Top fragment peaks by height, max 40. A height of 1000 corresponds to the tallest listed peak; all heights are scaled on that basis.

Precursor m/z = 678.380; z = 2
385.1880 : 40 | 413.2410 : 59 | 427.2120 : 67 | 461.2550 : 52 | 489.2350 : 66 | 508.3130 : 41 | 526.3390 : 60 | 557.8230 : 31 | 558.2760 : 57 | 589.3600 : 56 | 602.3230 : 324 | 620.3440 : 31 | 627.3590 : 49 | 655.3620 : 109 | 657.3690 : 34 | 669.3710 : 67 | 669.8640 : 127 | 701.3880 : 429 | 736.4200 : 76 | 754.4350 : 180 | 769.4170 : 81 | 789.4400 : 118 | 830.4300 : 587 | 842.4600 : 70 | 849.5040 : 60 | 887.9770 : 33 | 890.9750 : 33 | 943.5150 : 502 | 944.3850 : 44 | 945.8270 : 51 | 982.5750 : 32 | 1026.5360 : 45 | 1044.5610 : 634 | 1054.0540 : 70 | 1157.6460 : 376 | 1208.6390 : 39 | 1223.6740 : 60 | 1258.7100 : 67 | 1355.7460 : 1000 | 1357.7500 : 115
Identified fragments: b_4 413.2410; y_4 489.2350; b_5-H2O 508.3130; y_5 602.3230; b_6 655.3620; precursor-H2O²⁺ 669.3710; precursor-NH3²⁺ 669.8640; y_6 701.3880; b_7-H2O 736.4200; b_7 754.4350; y_7 830.4300; b_8-H2O 849.5040; y_8 943.5150; y_9 1044.5610; y_10 1157.6460; precursor 1355.7460
Candidate: PTLTLEVLNEAR 99%
PTMs: none | Formula: C59H102N16O20 | Calculated monoisotopic mass: 1354.7456 Da | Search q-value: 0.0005 | Source protein: Protein-glutamine gamma-glutamyltransferase E (TGM3, Q08188) | Location: 595-606 | Species: Homo sapiens | Observed mass: 1354.745 Da | Peptide ends: one end was not made by the enzyme | Residues whose order the peaks leave open: P1-T2, N9-R12

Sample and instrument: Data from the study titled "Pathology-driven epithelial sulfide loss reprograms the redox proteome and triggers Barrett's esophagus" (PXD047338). The sample is from Homo sapiens. Recorded for this sample: material: esophageal biopsy. The proteins had been digested by trypsin. The experiment used timsTOF Pro 2 as its mass spectrometer.